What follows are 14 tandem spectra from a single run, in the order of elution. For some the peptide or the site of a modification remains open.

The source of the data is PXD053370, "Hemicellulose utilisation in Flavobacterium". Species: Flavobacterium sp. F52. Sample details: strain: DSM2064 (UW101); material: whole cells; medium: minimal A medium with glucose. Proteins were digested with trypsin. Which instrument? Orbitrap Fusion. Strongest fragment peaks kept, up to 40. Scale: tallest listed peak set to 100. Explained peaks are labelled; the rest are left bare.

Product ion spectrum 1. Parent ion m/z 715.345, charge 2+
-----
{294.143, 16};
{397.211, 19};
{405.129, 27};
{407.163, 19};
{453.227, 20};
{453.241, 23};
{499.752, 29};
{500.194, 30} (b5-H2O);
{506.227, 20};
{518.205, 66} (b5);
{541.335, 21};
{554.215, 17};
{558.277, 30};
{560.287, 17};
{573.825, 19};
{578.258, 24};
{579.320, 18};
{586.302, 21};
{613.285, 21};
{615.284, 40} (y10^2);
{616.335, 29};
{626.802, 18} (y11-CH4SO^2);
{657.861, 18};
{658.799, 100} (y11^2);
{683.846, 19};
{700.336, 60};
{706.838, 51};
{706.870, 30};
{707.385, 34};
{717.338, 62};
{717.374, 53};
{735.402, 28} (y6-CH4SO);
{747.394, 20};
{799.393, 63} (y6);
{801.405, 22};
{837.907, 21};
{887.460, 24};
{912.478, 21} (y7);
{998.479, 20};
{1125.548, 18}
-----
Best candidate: ISDSDIVDYM[Oxidation]KK (high, 90%)

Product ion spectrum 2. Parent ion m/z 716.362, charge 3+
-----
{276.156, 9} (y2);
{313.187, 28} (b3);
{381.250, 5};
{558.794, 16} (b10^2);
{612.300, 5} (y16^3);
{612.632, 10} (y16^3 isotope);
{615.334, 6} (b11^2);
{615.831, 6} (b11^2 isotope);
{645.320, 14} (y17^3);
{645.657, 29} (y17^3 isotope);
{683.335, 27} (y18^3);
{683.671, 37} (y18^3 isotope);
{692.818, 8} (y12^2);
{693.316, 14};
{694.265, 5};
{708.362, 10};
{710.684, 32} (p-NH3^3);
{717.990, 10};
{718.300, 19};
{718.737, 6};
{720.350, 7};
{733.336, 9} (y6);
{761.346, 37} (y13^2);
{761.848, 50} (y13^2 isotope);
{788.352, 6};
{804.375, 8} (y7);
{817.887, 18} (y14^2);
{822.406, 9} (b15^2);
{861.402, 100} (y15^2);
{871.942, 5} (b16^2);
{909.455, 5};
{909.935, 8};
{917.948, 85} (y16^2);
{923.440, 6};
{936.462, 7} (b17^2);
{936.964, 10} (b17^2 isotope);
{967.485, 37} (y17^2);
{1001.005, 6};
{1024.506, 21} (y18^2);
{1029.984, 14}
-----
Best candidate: VNVISIHSEHINADNVEEK (very high, 99%)

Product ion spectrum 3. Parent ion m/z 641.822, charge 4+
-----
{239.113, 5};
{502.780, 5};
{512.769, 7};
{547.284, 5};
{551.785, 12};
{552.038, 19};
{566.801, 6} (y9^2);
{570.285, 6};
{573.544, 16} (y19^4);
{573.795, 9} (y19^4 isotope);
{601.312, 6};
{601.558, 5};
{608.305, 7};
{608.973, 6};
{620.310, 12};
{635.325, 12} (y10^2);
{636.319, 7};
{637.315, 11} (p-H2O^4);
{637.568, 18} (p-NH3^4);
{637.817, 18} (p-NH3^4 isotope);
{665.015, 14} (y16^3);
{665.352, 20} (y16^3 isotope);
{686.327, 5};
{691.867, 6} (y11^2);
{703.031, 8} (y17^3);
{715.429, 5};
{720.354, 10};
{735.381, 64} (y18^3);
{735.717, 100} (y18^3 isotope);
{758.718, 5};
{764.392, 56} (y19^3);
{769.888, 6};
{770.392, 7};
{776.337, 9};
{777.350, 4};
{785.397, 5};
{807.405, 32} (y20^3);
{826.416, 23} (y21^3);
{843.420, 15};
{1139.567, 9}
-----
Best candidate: SGESPNPDRELIHESLRTEIER (high, 90%)

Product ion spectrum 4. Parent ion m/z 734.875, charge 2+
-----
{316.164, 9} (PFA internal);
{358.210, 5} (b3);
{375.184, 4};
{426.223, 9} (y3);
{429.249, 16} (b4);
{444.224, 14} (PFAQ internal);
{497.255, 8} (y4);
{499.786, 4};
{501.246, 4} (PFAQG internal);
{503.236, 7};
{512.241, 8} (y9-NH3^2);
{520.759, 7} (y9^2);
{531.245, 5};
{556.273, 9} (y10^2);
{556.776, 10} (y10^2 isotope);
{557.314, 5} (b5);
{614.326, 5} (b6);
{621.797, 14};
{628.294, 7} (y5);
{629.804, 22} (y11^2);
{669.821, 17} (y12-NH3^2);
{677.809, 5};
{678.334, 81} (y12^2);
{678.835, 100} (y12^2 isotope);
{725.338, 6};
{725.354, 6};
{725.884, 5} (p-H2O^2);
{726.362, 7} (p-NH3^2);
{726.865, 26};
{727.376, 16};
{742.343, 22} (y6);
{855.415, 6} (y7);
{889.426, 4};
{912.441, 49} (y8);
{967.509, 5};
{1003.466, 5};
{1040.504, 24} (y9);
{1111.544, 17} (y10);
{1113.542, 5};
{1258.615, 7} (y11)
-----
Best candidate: LPFAQGLNMAHNR (very high, 99%)

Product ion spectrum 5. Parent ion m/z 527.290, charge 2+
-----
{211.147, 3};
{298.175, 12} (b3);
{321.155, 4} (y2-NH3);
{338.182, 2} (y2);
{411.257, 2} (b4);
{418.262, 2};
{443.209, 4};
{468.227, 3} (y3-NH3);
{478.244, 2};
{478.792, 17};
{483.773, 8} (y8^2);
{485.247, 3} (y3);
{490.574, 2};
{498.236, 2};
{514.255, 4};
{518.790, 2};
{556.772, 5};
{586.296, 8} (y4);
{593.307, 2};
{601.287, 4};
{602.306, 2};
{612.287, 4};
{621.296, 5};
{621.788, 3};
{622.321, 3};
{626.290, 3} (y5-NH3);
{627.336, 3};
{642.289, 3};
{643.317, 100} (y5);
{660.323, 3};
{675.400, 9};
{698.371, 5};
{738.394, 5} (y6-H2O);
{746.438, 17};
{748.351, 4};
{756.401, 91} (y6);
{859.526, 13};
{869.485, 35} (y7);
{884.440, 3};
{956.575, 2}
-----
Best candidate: SPIIGTFYR (very high, 99%)

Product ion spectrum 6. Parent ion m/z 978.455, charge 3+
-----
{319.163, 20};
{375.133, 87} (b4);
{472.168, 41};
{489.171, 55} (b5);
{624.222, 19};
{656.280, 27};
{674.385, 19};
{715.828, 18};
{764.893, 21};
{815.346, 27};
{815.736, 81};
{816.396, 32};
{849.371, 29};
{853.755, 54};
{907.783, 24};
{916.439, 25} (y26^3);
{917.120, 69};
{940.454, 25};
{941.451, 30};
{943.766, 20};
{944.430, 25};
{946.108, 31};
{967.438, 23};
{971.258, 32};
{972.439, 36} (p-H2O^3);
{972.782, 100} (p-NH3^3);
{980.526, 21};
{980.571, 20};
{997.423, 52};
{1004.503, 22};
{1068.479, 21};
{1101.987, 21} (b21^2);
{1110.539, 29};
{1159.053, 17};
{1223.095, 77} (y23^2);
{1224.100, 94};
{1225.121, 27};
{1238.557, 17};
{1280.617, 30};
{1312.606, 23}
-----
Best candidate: DAGMNPEDVDHINTHGTSTPLGDVAELK (low, 60%)

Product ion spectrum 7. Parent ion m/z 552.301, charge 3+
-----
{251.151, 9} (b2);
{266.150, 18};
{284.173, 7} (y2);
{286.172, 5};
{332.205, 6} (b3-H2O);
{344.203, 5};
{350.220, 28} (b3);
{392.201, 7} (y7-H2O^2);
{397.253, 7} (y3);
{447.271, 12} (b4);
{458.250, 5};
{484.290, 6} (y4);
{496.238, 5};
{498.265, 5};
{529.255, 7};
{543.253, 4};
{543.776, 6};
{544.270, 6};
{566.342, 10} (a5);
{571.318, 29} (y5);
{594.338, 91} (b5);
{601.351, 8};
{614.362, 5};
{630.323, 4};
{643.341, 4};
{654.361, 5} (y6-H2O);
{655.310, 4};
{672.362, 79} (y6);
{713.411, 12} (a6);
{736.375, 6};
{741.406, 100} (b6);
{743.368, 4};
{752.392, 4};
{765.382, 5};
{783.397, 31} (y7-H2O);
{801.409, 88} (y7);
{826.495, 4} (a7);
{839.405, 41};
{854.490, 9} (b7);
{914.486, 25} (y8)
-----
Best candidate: HLVPFFIETSSLHK (very high, 99%)

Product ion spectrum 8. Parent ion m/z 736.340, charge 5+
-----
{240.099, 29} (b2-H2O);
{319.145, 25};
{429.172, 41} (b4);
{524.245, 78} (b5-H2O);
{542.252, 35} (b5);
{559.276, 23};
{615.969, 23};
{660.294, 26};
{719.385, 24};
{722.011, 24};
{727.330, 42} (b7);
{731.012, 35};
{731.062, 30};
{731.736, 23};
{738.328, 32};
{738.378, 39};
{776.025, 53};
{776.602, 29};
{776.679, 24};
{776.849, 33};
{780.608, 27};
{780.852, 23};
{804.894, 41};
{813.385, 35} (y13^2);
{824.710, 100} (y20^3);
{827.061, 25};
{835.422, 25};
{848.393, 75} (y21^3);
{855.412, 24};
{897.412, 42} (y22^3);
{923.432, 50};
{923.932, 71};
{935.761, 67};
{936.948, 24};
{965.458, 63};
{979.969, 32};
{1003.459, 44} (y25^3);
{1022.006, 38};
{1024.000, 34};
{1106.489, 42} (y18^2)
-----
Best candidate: EQGNIQGFNFAFIDGHYNYHTQQDDVQHLNK (high, 90%)

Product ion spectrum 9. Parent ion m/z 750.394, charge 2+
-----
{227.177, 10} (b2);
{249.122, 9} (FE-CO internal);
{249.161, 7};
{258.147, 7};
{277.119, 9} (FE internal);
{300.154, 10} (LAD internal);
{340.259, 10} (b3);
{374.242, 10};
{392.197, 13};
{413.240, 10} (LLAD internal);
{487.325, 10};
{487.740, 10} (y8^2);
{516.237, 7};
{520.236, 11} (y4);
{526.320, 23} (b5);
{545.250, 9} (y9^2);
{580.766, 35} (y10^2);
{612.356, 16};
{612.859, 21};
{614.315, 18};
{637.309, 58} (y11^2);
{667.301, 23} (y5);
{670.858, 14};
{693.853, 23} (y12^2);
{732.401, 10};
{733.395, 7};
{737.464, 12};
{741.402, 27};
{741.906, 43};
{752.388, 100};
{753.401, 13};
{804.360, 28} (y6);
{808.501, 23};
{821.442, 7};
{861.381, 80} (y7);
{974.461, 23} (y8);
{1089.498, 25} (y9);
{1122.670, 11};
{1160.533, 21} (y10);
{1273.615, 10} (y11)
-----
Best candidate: LLLADIGHFESER (high, 95%)

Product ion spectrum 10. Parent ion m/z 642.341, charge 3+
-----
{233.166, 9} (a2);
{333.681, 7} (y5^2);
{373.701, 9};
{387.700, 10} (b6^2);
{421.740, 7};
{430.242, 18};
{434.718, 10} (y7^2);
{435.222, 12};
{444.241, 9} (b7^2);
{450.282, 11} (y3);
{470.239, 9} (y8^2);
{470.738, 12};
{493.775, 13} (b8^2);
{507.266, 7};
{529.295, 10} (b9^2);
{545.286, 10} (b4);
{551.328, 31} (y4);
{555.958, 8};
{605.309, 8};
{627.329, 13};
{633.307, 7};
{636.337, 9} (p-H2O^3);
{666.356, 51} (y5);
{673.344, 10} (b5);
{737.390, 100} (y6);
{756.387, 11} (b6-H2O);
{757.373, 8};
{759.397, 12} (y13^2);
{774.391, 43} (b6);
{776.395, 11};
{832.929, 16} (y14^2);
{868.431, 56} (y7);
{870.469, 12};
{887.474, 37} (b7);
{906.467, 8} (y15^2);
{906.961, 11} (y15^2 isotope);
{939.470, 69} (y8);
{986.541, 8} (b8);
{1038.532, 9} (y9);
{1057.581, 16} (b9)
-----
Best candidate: IFFHQTLVAMADTFKR (very high, 99%)

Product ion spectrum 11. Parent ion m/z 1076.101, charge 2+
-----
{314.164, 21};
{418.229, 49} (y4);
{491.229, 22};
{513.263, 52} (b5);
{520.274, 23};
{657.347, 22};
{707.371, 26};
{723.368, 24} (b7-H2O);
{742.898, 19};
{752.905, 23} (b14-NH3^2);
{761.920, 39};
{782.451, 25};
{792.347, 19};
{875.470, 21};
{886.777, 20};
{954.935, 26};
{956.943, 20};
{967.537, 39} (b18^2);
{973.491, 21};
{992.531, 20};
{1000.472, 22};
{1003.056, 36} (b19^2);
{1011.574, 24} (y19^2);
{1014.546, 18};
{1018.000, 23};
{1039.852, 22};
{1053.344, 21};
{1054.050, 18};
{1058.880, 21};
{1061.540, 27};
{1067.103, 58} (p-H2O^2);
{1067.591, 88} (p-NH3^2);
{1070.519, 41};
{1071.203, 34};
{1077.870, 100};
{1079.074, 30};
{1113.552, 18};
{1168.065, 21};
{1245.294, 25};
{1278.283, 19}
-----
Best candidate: EGLNVEVRPVIVSELVEAAK (high, 90%)

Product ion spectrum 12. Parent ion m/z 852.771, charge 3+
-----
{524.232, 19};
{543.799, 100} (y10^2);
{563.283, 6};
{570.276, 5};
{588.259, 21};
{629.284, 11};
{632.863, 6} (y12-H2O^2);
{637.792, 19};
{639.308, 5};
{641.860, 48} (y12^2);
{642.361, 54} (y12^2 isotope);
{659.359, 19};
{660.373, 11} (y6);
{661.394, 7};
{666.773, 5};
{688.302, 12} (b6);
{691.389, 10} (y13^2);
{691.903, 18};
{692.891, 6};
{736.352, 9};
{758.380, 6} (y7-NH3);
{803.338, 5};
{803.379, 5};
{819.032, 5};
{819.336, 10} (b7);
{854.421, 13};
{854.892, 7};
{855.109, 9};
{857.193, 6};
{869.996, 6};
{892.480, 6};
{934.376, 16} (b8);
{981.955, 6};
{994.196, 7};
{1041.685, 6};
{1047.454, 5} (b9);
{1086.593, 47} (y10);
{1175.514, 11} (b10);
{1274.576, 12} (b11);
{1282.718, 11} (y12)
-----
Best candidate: WTSQNAMDLQVPVPTIDAAVIMR (high, 90%)

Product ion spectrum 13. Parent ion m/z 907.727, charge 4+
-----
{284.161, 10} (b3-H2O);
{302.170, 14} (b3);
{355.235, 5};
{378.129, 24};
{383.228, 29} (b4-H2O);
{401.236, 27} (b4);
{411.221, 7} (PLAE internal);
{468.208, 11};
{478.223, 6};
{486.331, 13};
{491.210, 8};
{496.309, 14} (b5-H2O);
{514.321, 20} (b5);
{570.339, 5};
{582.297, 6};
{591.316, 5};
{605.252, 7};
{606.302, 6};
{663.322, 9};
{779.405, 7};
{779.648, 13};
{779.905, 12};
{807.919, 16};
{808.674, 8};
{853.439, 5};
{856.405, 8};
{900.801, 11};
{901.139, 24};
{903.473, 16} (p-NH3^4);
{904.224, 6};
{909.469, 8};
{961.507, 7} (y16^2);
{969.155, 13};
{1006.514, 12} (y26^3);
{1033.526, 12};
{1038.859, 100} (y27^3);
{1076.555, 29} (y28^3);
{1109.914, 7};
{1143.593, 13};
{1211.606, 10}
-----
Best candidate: SLTVLPLAEEGWSSVHSVIDKDTFWDVIDKLK (low, 60%)

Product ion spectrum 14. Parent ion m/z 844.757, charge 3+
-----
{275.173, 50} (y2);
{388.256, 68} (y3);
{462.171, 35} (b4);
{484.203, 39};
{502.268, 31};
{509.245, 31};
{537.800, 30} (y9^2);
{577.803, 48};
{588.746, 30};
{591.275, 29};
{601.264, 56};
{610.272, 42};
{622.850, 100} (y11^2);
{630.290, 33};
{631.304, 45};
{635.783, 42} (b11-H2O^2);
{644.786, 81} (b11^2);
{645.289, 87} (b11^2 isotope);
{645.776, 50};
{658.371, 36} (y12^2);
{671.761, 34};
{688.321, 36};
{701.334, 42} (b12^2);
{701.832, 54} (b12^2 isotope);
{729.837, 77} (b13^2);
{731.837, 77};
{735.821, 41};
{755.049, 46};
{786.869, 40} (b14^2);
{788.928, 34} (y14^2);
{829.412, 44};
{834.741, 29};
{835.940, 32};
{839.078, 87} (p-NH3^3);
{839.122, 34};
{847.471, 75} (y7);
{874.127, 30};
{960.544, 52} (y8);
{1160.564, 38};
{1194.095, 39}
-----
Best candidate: SQMDPHFIFNALGNIQSMILQK (high, 90%)